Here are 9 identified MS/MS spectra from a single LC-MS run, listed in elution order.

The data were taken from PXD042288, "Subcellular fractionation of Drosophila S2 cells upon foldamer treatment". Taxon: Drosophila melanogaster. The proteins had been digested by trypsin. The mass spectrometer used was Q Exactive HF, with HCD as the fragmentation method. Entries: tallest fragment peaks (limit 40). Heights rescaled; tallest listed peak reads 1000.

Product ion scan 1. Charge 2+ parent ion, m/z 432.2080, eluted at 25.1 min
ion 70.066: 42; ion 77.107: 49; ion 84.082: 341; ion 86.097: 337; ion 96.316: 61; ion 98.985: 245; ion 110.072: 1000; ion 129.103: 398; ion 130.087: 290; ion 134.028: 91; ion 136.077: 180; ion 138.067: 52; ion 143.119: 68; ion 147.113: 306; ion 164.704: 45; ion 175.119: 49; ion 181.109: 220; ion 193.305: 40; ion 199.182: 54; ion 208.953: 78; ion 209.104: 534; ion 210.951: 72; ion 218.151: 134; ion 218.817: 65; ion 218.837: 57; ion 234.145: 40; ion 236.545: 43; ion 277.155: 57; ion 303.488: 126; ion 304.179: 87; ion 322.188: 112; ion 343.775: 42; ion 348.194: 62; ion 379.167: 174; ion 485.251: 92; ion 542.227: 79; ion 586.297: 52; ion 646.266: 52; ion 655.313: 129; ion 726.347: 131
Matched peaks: 147.113: y1 +K, 218.151: y2 +A, 379.167: y3 +C[+58.0055], 542.227: y4 +Y, 655.313: y5 +L, 726.347: y6 +A, 209.104: b2 +HA, 322.188: b3 +L, 485.251: b4 +Y, 646.266: b5 +C[+58.0055], 129.103: y1-H2O, 130.087: y1-NH3, 304.179: b3-H2O, 181.109: a2, 277.155: LY internal, 348.194: ALY internal, 84.082: Imm-K-NH3, 86.097: Imm-L/I, 110.072: Imm-H, 136.077: Imm-Y
Best hit: HALYC[+58.0055]AK [0.90]
Source protein: 6-phosphogluconate dehydrogenase, decarboxylating (Pgd, P41572); Measured neutral mass: 862.401 Da

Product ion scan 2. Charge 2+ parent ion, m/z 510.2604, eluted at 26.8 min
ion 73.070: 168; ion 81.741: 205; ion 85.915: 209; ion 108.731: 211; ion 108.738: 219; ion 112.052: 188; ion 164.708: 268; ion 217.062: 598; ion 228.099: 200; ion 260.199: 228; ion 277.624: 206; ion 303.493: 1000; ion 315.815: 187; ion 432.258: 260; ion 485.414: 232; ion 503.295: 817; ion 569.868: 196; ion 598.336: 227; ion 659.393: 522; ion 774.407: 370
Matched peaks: 432.258: y4, 503.295: y5 +A, 659.393: y7 +GV, 774.407: y8 +D, 228.099: b3-H2O
Best hit: SSADGVATVGR [0.90]
Modified residues: none; Source protein: Protein immune deficiency (imd, Q7K4Z4); Measured neutral mass: 1018.506 Da; Order not shown by the fragments: S1-A3, G5-V6, T8-R11

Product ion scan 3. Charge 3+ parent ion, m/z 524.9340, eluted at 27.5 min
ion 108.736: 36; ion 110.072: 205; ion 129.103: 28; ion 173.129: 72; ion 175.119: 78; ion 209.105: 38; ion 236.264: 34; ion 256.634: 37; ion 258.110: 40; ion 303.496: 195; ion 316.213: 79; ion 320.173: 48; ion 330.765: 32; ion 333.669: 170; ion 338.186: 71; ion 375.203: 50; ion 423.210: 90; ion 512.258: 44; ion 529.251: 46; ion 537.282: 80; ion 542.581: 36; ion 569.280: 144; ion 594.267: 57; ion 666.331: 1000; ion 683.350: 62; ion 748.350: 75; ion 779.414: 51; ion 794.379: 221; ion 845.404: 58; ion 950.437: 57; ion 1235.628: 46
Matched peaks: 175.119: y1 +R, 375.203: y3 +AE, 512.258: y4 +H, 256.634: y4++, 569.280: y5 +G, 779.414: y7 +LP, 1235.628: y11, 338.186: b3 +SLH, 537.282: b5 +AQ, 666.331: b6 +E, 333.669: b6++, 794.379: b7 +Q, 320.173: b3-H2O, 173.129: a2, 209.105: HA internal, 258.110: QE internal, 110.072: Imm-H
Best hit: SLHAQEQLPGHAER [0.99]
Modified residues: none; Source protein: Conserved oligomeric Golgi complex subunit 7 (Cog7, Q9VAD6); Measured neutral mass: 1571.780 Da; Order not shown by the fragments: S1-H3, A4-Q5, L8-P9, A12-E13

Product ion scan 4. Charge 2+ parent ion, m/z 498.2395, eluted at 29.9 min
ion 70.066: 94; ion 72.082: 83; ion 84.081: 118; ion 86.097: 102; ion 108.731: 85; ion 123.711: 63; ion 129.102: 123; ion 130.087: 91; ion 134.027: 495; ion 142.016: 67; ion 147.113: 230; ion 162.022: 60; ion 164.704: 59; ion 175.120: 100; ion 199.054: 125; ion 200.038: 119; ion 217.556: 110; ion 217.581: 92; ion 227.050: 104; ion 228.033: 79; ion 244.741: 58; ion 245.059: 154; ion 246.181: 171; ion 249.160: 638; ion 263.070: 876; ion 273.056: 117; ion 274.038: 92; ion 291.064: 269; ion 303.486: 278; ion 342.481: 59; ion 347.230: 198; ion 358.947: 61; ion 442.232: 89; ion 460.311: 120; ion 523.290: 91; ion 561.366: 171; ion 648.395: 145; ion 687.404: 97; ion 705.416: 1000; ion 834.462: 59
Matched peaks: 147.113: y1 +K, 246.181: y2 +V, 347.230: y3 +T, 460.311: y4 +L, 561.366: y5 +T, 648.395: y6 +S, 705.416: y7 +G, 834.462: y8 +E, 291.064: b2 +C[+58.0055]E, 129.102: y1-H2O, 130.087: y1-NH3, 687.404: y7-H2O, 273.056: b2-H2O, 134.027: a1, 263.070: a2, 72.082: Imm-V, 84.081: Imm-K-NH3, 86.097: Imm-L/I
Best hit: C[+58.0055]EGSTLTVK [0.90]
Source protein: Adenylyl cyclase-associated protein (capt, Q9VPX6); Measured neutral mass: 994.464 Da

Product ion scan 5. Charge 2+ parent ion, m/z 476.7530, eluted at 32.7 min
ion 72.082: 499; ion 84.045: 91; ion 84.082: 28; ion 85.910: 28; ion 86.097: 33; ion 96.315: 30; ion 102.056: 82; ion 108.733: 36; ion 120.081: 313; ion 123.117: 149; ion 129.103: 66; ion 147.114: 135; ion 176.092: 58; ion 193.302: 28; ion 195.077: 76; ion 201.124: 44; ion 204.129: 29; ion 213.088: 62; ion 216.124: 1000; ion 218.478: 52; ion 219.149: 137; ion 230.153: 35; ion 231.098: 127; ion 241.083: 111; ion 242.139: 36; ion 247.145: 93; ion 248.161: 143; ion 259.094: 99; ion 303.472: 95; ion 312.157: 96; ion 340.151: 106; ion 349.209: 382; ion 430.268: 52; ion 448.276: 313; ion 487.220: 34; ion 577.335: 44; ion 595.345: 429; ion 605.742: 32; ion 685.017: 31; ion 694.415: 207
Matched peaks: 147.114: y1 +K, 248.161: y2 +T, 349.209: y3 +T, 448.276: y4 +V, 595.345: y5 +F, 694.415: y6 +V, 259.094: b2 +EE, 129.103: y1-H2O, 230.153: y2-H2O, 430.268: y4-H2O, 577.335: y5-H2O, 241.083: b2-H2O, 340.151: b3-H2O, 487.220: b4-H2O, 102.056: a1, 231.098: a2, 201.124: VT internal, 219.149: VF-CO internal, 247.145: VF internal, 72.082: Imm-V, 84.045: Imm-E-H2O, 84.082: Imm-K-NH3, 120.081: Imm-F
Best hit: EEVFVTTK [0.99]
Modified residues: none; Source protein: LD24696p (Ar4, Q7JVH6); Measured neutral mass: 951.491 Da; Order not shown by the fragments: none

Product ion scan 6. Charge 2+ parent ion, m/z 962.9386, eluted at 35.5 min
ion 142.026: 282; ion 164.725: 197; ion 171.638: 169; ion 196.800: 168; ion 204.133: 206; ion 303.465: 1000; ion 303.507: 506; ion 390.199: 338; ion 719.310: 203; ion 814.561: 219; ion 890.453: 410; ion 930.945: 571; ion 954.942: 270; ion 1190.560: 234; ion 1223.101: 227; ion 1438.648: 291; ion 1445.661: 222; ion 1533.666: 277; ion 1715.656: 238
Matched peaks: 204.133: y2 +GK, 390.199: y4 +AD, 890.453: y9, 1190.560: y11 +HY, 1438.648: y13 +TM[+15.9949]
Best hit: NGDSLTM[+15.9949]HYTGTLQADGK [0.90]
Modified residues: oxidation on M7; Measured neutral mass: 1923.863 Da; Order not shown by the fragments: N1-L5, T6-M7, H8-Y9, T10-Q14, A15-D16, G17-K18

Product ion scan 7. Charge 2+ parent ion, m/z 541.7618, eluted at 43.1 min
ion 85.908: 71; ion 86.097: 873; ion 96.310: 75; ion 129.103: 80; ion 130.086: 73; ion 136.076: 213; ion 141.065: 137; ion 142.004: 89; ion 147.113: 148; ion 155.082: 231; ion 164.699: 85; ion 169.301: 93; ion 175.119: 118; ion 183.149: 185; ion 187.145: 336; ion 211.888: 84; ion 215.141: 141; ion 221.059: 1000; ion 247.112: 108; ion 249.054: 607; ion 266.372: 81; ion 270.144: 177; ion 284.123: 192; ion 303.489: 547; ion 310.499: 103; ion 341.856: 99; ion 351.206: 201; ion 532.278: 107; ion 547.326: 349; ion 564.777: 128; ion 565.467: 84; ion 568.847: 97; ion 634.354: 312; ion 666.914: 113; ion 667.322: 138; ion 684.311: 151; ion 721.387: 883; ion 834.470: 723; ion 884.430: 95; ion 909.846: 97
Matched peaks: 147.113: y1 +K, 351.206: y3 +GF, 547.326: y5 +PV, 634.354: y6 +S, 721.387: y7 +S, 834.470: y8 +L, 249.054: b2 +SC[+58.0055], 129.103: y1-H2O, 130.086: y1-NH3, 221.059: a2, 86.097: Imm-L/I
Best hit: SC[+58.0055]LSSPVGFK [0.90]
Measured neutral mass: 1081.509 Da

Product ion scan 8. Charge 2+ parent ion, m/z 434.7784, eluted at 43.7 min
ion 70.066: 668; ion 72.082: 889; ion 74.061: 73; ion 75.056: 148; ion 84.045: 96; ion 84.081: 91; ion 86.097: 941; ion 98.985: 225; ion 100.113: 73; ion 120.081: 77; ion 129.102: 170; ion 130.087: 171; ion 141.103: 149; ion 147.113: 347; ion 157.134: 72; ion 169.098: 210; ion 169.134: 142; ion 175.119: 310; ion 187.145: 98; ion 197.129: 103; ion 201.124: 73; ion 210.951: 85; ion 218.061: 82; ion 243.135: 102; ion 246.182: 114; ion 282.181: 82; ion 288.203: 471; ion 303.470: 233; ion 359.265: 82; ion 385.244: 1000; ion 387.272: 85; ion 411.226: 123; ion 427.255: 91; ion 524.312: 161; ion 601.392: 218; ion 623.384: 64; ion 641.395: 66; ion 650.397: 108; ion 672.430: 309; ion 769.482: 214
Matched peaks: 147.113: y1 +K, 246.182: y2 +V, 359.265: y3 +L, 601.392: y5 +LE, 672.430: y6 +A, 769.482: y7 +P, 385.244: y7++, 197.129: b2 +VP, 623.384: b6, 129.102: y1-H2O, 130.087: y1-NH3, 169.134: a2, 141.103: PA-CO internal, 169.098: PA internal, 243.135: LE internal, 282.181: PAL internal, 411.226: PALE internal, 427.255: ALEL internal, 524.312: PALEL internal, 70.066: Imm-P, 72.082: Imm-V, 84.045: Imm-E-H2O, 84.081: Imm-K-NH3, 86.097: Imm-L/I
Best hit: VPALELVK [0.99]
Modified residues: none; Measured neutral mass: 867.542 Da; Order not shown by the fragments: L4-E5

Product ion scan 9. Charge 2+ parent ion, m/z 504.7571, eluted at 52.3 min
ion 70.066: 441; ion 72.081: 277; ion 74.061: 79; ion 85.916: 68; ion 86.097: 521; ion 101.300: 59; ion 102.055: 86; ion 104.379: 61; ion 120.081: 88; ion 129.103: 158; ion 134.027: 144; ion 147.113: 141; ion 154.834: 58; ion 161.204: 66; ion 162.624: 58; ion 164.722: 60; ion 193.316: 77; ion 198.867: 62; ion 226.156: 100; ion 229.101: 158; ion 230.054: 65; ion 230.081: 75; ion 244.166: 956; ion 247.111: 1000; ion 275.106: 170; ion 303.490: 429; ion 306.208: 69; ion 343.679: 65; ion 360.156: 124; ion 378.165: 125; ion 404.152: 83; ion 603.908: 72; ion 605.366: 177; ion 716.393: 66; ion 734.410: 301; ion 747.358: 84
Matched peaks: 147.113: y1 +K, 244.166: y2 +P, 605.366: y5 +FTI, 734.410: y6 +E, 275.106: b2 +C[+58.0055]L, 404.152: b3 +E, 129.103: y1-H2O, 226.156: y2-H2O, 716.393: y6-H2O, 134.027: a1, 247.111: a2, 360.156: EFT-H2O internal, 378.165: EFT internal, 70.066: Imm-P, 74.061: Imm-T, 86.097: Imm-L/I, 102.055: Imm-E, 120.081: Imm-F
Best hit: C[+58.0055]LEFTIPK [0.90]
Source protein: Cytosolic Prostaglandin E synthase (cPges, Q9VH95); Measured neutral mass: 1007.500 Da